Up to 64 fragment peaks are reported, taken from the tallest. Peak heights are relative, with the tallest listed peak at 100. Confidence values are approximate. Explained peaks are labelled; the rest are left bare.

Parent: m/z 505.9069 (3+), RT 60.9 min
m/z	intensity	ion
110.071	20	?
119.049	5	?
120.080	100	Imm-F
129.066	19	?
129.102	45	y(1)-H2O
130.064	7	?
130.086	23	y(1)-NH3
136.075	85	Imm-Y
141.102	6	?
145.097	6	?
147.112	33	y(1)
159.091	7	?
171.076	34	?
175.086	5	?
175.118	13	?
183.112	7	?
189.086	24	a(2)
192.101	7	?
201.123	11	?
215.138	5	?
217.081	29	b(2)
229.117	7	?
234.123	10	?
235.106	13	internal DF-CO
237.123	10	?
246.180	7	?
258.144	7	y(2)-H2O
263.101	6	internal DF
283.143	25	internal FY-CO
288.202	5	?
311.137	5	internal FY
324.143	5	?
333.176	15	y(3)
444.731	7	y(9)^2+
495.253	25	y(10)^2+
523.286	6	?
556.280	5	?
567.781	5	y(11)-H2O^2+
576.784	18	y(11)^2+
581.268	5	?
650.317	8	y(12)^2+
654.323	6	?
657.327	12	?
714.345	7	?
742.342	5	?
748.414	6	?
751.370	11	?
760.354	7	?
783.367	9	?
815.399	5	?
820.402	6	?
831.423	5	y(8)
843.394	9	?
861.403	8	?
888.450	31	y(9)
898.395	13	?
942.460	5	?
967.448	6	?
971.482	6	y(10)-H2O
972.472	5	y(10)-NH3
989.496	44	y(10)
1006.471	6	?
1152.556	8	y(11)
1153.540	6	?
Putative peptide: TDFYTGGLRGDGEK
ID confidence: secure
Modifications: none
Chemical formula: C65H98N18O24
Theoretical neutral mass: 1514.7001 Da
Share of listed intensity explained: 63%
Bond coverage: 7 of 13
Organism: Mytilus edulis
Neutral mass: 1514.699 Da
Order not fixed by the main ion series: T1-D2, G7-D11, G12-E13

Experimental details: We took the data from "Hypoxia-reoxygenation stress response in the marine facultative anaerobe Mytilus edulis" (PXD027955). The sample is from Mytilus edulis. The digestion used trypsin. Mass spectrometer: Q Exactive.